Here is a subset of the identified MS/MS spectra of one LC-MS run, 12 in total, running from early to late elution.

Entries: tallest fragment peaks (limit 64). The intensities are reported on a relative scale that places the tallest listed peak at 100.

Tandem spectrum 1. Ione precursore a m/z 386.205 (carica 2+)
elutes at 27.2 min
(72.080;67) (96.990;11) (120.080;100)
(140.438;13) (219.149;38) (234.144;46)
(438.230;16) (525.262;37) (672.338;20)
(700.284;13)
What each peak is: y2 at 234.14; y4 at 438.23; y5 at 525.26; y6 at 672.34; a2 at 219.15; immonium V at 72.08; immonium F at 120.08
Peptide matches:
#1 VFSGFSK [0.99]
Cleavages seen: 4 of 6; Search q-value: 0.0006; Order not shown by the fragments: G4-F5, S6-K7

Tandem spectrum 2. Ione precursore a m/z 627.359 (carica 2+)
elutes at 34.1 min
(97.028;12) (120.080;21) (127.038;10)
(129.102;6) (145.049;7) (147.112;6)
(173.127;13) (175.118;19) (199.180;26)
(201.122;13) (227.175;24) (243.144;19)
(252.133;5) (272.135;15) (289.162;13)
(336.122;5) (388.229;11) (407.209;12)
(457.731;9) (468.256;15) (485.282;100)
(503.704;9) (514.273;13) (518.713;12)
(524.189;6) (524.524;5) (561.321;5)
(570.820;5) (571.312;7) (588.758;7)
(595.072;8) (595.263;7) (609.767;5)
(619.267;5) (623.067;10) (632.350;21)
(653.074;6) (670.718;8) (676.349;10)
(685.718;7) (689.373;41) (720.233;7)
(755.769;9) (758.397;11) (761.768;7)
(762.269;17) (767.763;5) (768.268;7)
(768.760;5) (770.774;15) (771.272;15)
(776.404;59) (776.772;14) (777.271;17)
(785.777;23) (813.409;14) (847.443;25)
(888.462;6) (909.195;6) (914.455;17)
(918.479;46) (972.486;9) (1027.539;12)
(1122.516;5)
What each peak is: y1 at 147.11; y5 at 561.32; y6 at 676.35; y7 at 813.41; y7++ at 407.21; y8 at 914.46; y8++ at 457.73; y9 at 1027.54; y9++ at 514.27; y10++ at 570.82; b2 at 227.18; y1-H2O at 129.10; a2 at 199.18
Peptide matches:
#1 LLLTHDIATEK [0.99]
Cleavages seen: 7 of 10; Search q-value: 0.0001; Order not shown by the fragments: I7-E10

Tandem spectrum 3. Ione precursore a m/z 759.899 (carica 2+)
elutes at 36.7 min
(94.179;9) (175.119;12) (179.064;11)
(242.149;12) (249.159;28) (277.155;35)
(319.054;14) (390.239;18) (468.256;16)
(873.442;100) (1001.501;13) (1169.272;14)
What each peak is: y1 at 175.12; y8 at 873.44; y9 at 1001.50; b2 at 277.16; b3 at 390.24; a2 at 249.16; LQ internal at 242.15
Peptide matches:
#1 IYLQQPSGESQLR [0.90]
Cleavages seen: 5 of 12; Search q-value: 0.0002; Order not shown by the fragments: I1-Y2, P6-L12

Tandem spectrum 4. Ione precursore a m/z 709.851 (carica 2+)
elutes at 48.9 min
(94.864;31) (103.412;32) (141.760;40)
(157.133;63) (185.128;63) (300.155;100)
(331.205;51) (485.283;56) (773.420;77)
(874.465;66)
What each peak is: y7 at 773.42; y8 at 874.47; b2 at 185.13; b3 at 300.16; a2 at 157.13
Peptide matches:
#1 ALDMNTAEDAIVR [0.90]
Cleavages seen: 4 of 12; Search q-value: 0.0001; Taxon: Arabidopsis thaliana; Order not shown by the fragments: A1-L2, M4-N5, A7-R13

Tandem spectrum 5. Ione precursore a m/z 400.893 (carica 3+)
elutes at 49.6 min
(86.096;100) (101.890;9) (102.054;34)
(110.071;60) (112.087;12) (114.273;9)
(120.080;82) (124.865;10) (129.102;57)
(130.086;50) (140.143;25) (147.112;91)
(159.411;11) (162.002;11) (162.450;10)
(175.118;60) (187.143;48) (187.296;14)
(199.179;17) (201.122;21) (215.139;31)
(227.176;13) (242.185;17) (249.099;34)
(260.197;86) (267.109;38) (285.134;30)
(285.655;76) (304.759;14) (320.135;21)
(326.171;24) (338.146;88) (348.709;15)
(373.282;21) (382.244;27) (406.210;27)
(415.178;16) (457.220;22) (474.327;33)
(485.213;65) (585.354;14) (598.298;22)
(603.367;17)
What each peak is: y1 at 147.11; y2 at 260.20; y3 at 373.28; y3++ at 187.14; y4 at 474.33; y5 at 603.37; b3 at 338.15; b4 at 485.21; b5 at 598.30; y1-H2O at 129.10; y1-NH3 at 130.09; y2-H2O at 242.19; y5-H2O at 585.35; b3-H2O at 320.14; a4 at 457.22; LI-CO internal at 199.18; TL internal at 215.14; LI internal at 227.18; EH-H2O internal at 249.10; EH internal at 267.11; HF internal at 285.13; immonium L/I at 86.10; immonium E at 102.05; immonium H at 110.07; immonium F at 120.08
Peptide matches:
#1 AEHFLETLIK [0.99]
Cleavages seen: 7 of 9; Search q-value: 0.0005; Order not shown by the fragments: A1-H3

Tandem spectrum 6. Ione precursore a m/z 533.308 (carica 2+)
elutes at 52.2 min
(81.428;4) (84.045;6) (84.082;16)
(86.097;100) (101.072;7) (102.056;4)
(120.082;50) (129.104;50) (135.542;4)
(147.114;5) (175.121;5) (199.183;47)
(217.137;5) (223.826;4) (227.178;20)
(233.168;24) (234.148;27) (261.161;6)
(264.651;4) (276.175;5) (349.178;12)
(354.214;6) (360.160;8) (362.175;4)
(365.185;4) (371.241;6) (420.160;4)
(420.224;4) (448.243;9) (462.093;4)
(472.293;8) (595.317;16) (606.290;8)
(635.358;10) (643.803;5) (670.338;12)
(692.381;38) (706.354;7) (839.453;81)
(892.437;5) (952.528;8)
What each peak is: y1 at 175.12; y3 at 371.24; y4 at 472.29; y5 at 635.36; y6 at 692.38; y7 at 839.45; y7++ at 420.22; y8 at 952.53; b2 at 227.18; y3-NH3 at 354.21; a2 at 199.18; LF-CO internal at 233.17; LF internal at 261.16; YTP internal at 362.18; immonium L/I at 86.10; immonium F at 120.08
Peptide matches:
#1 ILFGYTPVR [0.99]
Cleavages seen: 7 of 8; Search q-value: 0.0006; Order not shown by the fragments: P7-V8

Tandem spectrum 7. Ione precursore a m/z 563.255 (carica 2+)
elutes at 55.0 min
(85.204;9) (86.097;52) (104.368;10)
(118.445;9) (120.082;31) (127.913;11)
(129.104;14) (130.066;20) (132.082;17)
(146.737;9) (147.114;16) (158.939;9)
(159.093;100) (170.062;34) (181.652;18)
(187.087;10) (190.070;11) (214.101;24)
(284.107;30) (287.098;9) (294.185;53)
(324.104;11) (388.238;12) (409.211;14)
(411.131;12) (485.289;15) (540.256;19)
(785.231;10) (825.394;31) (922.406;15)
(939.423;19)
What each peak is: y1 at 147.11; y2 at 294.19; y3 at 409.21; y4 at 540.26; y7 at 825.39; y8 at 939.42; y1-H2O at 129.10; y8-NH3 at 922.41; b2-NH3 at 284.11; immonium L/I at 86.10; immonium F at 120.08; immonium W at 159.09
Peptide matches:
#1 WNGDIMDFK [0.99]
Cleavages seen: 6 of 8; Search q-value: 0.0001; Taxon: Arabidopsis thaliana; Order not shown by the fragments: G3-I5

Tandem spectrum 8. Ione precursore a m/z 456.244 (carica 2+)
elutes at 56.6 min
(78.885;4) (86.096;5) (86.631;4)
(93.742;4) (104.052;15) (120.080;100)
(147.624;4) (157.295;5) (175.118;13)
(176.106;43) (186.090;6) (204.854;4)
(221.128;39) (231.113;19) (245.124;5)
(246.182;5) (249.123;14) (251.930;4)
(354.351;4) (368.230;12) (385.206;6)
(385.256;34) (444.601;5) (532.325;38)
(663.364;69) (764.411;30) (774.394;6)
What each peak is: y1 at 175.12; y3 at 385.26; y4 at 532.33; y5 at 663.36; y6 at 764.41; b2 at 249.12; y3-NH3 at 368.23; b2-H2O at 231.11; a2 at 221.13; immonium L/I at 86.10; immonium M at 104.05; immonium F at 120.08
Peptide matches:
#1 FTMFPIR [0.99]
Cleavages seen: 5 of 6; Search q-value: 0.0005; Order not shown by the fragments: P5-I6

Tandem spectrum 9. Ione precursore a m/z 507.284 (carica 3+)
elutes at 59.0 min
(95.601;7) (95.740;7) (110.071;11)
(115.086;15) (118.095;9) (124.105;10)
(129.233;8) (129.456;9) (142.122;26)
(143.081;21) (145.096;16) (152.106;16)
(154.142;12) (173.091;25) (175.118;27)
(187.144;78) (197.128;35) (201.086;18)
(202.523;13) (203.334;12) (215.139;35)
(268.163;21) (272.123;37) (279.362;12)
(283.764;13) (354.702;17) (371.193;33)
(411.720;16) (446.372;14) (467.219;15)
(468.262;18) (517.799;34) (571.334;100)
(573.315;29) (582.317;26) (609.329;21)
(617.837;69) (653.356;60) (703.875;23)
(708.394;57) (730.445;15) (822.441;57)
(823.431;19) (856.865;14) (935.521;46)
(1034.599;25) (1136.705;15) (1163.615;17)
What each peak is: y1 at 175.12; y4 at 571.33; y5 at 708.39; y5++ at 354.70; y6 at 822.44; y6++ at 411.72; y7 at 935.52; y7++ at 468.26; y8 at 1034.60; y8++ at 517.80; y9 at 1163.62; y9++ at 582.32; y10++ at 617.84; y11++ at 653.36; y12++ at 703.88; b2 at 215.14; y9-H2O++ at 573.32; y10-NH3++ at 609.33; b2-H2O at 197.13; b3-H2O at 268.16; a2 at 187.14; AA-CO internal at 115.09; AA internal at 143.08; TA-CO internal at 145.10; TA internal at 173.09; AE internal at 201.09; AAE internal at 272.12; AAEV internal at 371.19; immonium H at 110.07
Peptide matches:
#1 LTAAEVLNHPWIR [0.99]
Cleavages seen: 10 of 12; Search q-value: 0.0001; Order not shown by the fragments: P10-I12

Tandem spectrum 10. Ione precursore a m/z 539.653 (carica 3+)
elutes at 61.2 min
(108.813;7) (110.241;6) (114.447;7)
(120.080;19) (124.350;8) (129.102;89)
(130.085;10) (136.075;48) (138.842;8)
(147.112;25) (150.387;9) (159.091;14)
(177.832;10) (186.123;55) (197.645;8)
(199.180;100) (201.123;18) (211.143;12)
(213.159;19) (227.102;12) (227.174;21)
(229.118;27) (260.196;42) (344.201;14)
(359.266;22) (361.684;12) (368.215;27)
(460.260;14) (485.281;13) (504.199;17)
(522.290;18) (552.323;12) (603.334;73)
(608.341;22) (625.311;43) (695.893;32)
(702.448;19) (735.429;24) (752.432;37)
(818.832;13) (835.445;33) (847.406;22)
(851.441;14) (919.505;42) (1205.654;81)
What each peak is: y1 at 147.11; y2 at 260.20; y3 at 359.27; y6 at 702.45; y10 at 1205.65; y10++ at 603.33; y12++ at 695.89; b2 at 227.17; b7 at 752.43; y1-H2O at 129.10; y1-NH3 at 130.09; b4-H2O++ at 197.65; a2 at 199.18; GK internal at 186.12; IV internal at 213.16; PE internal at 227.10; VMI internal at 344.20; immonium Y at 136.08
Peptide matches:
#1 IIGKPENYVMIVLK [0.99]
Cleavages seen: 7 of 13; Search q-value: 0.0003; Order not shown by the fragments: G3-K4, P5-N7, V9-I11

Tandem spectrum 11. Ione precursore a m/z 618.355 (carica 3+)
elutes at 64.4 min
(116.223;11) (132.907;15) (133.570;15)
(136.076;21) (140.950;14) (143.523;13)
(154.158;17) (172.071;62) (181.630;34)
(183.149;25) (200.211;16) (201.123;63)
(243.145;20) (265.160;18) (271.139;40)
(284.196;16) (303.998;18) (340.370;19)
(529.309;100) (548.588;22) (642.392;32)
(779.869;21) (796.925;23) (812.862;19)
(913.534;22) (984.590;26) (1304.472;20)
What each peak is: y5 at 529.31; y5++ at 265.16; y6 at 642.39; y9 at 913.53; y10 at 984.59; b2 at 172.07; b3 at 271.14; a3 at 243.15; VT internal at 201.12
Peptide matches:
#1 GNVVSTPTIAGTILPGVTR [0.90]
Cleavages seen: 6 of 18; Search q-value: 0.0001; Order not shown by the fragments: G1-N2, V4-I9, G11-I13, P15-R19

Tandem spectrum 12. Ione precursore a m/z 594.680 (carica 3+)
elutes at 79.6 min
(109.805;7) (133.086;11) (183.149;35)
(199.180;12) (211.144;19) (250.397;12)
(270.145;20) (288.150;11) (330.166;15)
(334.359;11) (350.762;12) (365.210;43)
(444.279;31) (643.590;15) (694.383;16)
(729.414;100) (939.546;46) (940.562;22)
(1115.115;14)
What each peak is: y4 at 444.28; y7 at 729.41; y7++ at 365.21; y9 at 939.55; b3 at 288.15; b3-H2O at 270.15; LP-CO internal at 183.15; LP internal at 211.14; LTD internal at 330.17
Peptide matches:
#1 SSLLTDLLPLPSTPISK [0.90]
Cleavages seen: 4 of 16; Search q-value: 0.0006; Order not shown by the fragments: S1-L3, L4-L8, P9-L10, P11-T13, P14-K17

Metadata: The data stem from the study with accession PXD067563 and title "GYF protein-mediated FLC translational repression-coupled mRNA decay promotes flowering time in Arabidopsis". Organism of origin: Arabidopsis thaliana. Seedling protein extract pulled down with GFP-Trap agarose, on-bead trypsin digestion, C18 ZipTip desalting, LC-MS/MS on Orbitrap Eclipse. Experimental condition: material: seedlings; time: 1 week old; genotype: wild type; treatment: GFP-Trap pull-down; extract: GFP-Trap immunoprecipitate, on-bead digest. Digestion was done with trypsin. Spectra were acquired by HCD fragmentation; the instrument was Orbitrap Eclipse.